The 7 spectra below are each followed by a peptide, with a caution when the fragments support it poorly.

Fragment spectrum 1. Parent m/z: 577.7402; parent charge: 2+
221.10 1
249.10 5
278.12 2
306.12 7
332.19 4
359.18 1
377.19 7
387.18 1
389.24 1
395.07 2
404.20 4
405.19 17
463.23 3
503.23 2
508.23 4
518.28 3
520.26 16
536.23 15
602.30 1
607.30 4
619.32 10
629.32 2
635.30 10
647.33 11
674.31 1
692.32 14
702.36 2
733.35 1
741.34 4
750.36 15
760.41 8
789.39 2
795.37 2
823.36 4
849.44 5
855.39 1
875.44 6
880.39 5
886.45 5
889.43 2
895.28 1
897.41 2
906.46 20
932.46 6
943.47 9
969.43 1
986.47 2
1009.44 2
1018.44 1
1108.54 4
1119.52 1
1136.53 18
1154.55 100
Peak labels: 389.24 = y3, 395.07 = b3, 518.28 = y4, 629.32 = y5-H2O, 647.33 = y5, 760.41 = y6, 875.44 = y7, 895.28 = b7, 932.46 = y8
Best match: C(cys)GDLEEELK (0.40); something unlisted (0.60)

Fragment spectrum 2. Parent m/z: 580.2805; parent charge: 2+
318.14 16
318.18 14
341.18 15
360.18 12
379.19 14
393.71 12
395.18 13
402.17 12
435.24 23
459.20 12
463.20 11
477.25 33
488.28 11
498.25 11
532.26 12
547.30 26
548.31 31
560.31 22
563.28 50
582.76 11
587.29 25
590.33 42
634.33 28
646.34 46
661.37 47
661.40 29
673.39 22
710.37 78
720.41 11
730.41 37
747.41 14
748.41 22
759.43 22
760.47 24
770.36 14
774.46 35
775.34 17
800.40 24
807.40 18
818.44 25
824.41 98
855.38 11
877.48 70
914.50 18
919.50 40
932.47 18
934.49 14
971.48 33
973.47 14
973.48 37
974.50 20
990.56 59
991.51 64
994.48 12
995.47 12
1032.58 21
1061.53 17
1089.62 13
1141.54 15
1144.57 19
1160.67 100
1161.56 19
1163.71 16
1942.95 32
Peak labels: 318.14 = b3-H2O, 547.30 = y5, 710.37 = y6, 824.41 = y7, 971.48 = y8, 994.48 = b9
Best match: STFNYRPGAF (0.99)
PTMs: none
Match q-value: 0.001
Taxon: Homo sapiens

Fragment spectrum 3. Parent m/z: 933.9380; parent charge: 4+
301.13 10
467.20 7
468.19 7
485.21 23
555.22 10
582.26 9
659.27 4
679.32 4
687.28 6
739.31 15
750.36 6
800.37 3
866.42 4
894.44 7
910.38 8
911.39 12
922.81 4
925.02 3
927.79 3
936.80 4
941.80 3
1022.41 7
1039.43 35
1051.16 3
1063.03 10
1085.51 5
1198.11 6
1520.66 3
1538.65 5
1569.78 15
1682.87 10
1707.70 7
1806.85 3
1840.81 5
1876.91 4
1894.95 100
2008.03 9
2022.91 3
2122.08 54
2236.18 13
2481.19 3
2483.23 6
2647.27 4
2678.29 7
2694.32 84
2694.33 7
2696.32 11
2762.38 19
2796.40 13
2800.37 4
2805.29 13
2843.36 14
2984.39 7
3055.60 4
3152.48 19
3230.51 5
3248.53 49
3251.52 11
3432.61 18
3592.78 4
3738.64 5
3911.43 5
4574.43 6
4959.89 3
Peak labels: 301.13 = b2, 467.20 = b4-H2O, 468.19 = b4-NH3, 485.21 = b4, 555.22 = int PPAC(cam)E, 582.26 = b5, 679.32 = b6, 687.28 = int PN(deam)SC(cam)IN, 750.36 = b7, 866.42 = y22+++, 910.38 = b8, 941.80 = y24+++, 1022.41 = b9-NH3, 1039.43 = b9, 1051.16 = y27+++, 1198.11 = y20++, 1569.78 = y13, 1682.87 = y14, 1707.70 = b15-H2O, 1876.91 = y16-H2O, 1894.95 = y16, 2008.03 = y17, 2122.08 = y18, 2694.32 = y23, 2805.29 = y24-H2O, 3230.51 = y28-H2O, 3248.53 = y28, 3432.61 = y30
Best match: WNPSPPAC(cam)EPN(deam)SC(cam)INLPDIPHASWETYPRPTK (0.75); WNPSPPAC(cam)EPNSC(cam)IN(deam)LPDIPHASWETYPRPTK (0.10); something unlisted (0.15)
Taxon: Homo sapiens

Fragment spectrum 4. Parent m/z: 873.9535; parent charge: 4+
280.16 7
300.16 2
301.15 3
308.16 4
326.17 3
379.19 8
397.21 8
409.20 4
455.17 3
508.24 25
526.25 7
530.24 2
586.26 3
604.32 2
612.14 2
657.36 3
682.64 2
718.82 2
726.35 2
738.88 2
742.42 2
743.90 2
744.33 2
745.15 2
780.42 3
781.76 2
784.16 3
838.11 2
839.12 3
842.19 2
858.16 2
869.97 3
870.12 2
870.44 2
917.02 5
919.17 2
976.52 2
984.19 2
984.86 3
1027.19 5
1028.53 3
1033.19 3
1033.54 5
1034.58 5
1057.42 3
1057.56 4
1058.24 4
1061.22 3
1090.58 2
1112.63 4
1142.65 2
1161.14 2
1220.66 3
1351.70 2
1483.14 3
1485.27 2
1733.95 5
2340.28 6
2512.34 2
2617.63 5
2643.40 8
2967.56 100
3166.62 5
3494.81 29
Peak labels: 300.16 = int VAE, 308.16 = b3-H2O, 326.17 = b3, 379.19 = b4-H2O, 397.21 = b4, 508.24 = b5-H2O, 526.25 = b5, 780.42 = y21+++, 870.44 = y7, 919.17 = y25+++, 976.52 = y17-NH3++, 1034.58 = y18++, 1112.63 = y20++, 1161.14 = y21-H2O++, 1220.66 = y22++, 2967.56 = y27
Best match: EPVAEPDIMATN(deam)GVVHVITNVLQPPANRPQER (0.85); something unlisted (0.15)
PTMs: deamidation on N12
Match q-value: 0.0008
Taxon: Homo sapiens

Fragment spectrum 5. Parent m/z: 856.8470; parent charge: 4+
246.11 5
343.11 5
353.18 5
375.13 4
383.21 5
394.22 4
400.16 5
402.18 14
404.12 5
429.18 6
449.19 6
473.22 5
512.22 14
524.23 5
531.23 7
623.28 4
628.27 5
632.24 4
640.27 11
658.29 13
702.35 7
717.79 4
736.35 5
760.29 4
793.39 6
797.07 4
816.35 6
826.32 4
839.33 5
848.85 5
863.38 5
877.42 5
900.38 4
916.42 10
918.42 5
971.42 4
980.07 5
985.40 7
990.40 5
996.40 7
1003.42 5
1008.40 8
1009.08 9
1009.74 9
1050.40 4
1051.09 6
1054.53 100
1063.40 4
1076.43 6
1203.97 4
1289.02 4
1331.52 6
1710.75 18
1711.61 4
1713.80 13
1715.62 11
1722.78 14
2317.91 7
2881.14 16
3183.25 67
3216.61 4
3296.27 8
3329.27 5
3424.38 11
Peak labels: 402.18 = b3, 449.19 = y3, 473.22 = b4, 839.33 = y14++, 916.42 = y8, 996.40 = b17++, 1003.42 = b9-H2O, 1008.40 = y26+++, 1076.43 = y9, 2881.14 = y24, 3183.25 = y27, 3424.38 = precursor
Best match: IQC(cam)AAGYEQSEHNVC(cam)Q(deam)DIDEC(cam)TAGTHNC(cam)R (0.55); IQC(cam)AAGYEQSEHN(deam)VC(cam)QDIDEC(cam)TAGTHNC(cam)R (0.15); something unlisted (0.30)

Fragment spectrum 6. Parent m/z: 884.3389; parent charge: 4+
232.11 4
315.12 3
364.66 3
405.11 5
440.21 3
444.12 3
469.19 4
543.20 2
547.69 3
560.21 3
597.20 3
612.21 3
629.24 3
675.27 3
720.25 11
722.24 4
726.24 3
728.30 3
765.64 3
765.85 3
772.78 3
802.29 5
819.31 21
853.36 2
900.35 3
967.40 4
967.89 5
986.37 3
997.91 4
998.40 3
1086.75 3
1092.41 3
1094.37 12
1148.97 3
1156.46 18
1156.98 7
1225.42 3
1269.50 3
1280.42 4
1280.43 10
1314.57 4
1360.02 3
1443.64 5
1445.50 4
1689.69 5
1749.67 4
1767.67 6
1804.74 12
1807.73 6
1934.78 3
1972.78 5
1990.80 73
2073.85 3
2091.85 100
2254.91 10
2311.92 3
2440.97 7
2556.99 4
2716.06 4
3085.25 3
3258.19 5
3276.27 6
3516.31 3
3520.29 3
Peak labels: 232.11 = a2, 405.11 = int C(cam)DE, 560.21 = b5, 720.25 = b6, 802.29 = b7-NH3, 819.31 = b7, 967.40 = y15++, 1092.41 = y27+++, 1094.37 = b9, 1156.46 = y19++, 1269.50 = y21-H2O++, 1280.43 = b11, 1314.57 = y10, 1689.69 = y13, 1767.67 = precursor++, 1804.74 = y14, 1972.78 = y16-H2O, 1990.80 = y16, 2073.85 = y17-H2O, 2091.85 = y17, 2254.91 = y18, 2311.92 = y19, 2440.97 = y20, 2716.06 = y22, 3258.19 = y27-NH3
Best match: C(cam)VN(deam)GQC(cam)VC(cam)DEGYTGEDC(cam)SQLRC(cam)PNDC(cam)HSR (0.80); C(cam)VNGQ(deam)C(cam)VC(cam)DEGYTGEDC(cam)SQLRC(cam)PNDC(cam)HSR (0.05); something unlisted (0.15)
Taxon: Homo sapiens

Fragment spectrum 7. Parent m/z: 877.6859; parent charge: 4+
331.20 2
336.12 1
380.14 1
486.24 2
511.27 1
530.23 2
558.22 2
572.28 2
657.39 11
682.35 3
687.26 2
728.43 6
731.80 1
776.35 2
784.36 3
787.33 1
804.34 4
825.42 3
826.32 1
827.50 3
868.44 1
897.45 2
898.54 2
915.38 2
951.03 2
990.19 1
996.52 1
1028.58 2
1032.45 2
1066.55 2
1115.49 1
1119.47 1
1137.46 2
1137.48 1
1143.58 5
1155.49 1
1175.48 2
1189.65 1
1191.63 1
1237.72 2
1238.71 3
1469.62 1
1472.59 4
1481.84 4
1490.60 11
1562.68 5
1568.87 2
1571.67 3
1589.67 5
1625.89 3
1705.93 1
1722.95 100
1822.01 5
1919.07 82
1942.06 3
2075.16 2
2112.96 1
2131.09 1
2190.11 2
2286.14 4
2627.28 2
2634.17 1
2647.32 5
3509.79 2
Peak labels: 331.20 = y3, 336.12 = int YDG, 380.14 = int EVE(na), 486.24 = int PGSPF, 558.22 = b5-H2O, 657.39 = y6, 687.26 = b6-H2O, 728.43 = y7, 776.35 = a7, 804.34 = b7, 827.50 = y8, 898.54 = y9, 951.03 = y19-H2O++, 1155.49 = b10, 1237.72 = y12, 1472.59 = b13-H2O, 1481.84 = y14, 1490.60 = b13, 1568.87 = y15, 1571.67 = b14-H2O, 1589.67 = b14, 1625.89 = y16, 1705.93 = y17-NH3, 1722.95 = y17, 1822.01 = y18, 1919.07 = y19, 2075.16 = y21
Best match: EEGPYEVEVTYDGVPVPGSPFPLEAVAPTKPSK + a sodium ion in place of a proton (+21.982 Da) (site open) (0.90)
Taxon: Homo sapiens

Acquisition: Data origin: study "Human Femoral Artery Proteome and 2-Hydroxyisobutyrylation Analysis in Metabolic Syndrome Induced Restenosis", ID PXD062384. The sample derives from Homo sapiens. Tissue ground in liquid nitrogen, lysed in Triton X-100 buffer with protease inhibitors, acetone precipitated, trypsin digested, reduced and alkylated, desalted on Strata X SPE; Khib peptide enrichment for the modification analysis; timsTOF Pro LC-MS/MS. The sample was digested using trypsin. Instrument: timsTOF Pro. The peak lists were processed by MaxQuant, which moves fragments of known charge to their 1+ m/z.